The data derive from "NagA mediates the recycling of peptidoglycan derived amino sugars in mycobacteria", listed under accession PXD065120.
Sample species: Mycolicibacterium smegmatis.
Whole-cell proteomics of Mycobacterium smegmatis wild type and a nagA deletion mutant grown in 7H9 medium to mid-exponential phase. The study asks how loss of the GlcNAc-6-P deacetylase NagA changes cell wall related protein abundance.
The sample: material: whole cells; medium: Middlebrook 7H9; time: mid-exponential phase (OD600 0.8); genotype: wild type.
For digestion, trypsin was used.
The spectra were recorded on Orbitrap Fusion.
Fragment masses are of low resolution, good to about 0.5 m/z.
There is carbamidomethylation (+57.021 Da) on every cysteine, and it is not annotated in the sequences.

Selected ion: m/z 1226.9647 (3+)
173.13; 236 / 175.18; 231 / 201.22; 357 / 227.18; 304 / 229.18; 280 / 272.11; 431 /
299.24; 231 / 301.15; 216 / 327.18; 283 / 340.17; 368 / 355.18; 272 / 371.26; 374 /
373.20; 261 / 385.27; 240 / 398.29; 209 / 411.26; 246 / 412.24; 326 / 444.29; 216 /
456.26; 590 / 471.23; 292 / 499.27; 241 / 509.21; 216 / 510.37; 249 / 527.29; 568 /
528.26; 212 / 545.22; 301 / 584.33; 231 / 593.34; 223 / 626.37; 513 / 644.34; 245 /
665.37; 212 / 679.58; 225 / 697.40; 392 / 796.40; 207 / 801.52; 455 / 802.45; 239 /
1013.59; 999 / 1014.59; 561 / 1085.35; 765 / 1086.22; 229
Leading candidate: TATAEAVAGDIVAVAGIPEIMIGDTLADPDHAHALPR
Confidence: 90%
Other possibilities: none close
Chemical formula: C160H260N44O53S | Calculated mass: 3677.8723 Da | Share of listed intensity explained: 58% | Organism: Mycolicibacterium smegmatis | Measured neutral mass: 3677.872 Da | Order not shown by the fragments: T1-A2, T3-A6, A8-D10, I11-I17, P18-D28, P29-D30, H31-A32
Peak identities: 173.13 is b2; 175.18 is y1; 272.11 is y2; 327.18 is b4-H2O; 385.27 is y3; 444.29 is b10 2+; 456.26 is y4; 527.29 is b6-H2O; 528.26 is b6-H2O iso1; 545.22 is b6; 593.34 is y5; 626.37 is b7-H2O; 644.34 is b7; 697.40 is b8-H2O; 801.52 is y7; 802.45 is y7 iso1; 1013.59 is y9; 1014.59 is y9 iso1; 1085.35 is y20 2+